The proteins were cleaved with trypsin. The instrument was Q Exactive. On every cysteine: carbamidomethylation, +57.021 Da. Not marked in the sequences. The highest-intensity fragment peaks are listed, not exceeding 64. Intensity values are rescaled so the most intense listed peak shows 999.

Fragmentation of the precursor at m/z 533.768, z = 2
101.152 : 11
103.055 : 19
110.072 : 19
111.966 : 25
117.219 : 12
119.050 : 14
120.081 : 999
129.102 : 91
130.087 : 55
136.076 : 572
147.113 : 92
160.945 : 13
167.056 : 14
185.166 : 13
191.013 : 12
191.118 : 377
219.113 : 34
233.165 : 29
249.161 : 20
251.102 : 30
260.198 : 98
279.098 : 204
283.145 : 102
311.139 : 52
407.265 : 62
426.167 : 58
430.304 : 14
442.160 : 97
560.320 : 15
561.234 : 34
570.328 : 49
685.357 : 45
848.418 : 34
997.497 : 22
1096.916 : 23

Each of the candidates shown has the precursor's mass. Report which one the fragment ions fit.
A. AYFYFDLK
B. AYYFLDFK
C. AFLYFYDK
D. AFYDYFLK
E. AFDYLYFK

Option: D; peptide: AFYDYFLK.

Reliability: almost certain
Ion assignments:
* 120.08 = Imm-F
* 129.10 = y1-H2O
* 130.09 = y1-NH3
* 136.08 = Imm-Y
* 147.11 = y1
* 191.12 = a2
* 219.11 = b2
* 251.10 = int. YD-CO
* 260.20 = y2
* 279.10 = int. YD
* 283.15 = int. FY-CO
* 311.14 = int. FY
* 407.27 = y3
* 426.17 = int. FYD
* 442.16 = int. YDY
* 570.33 = y4
* 685.36 = y5
* 848.42 = y6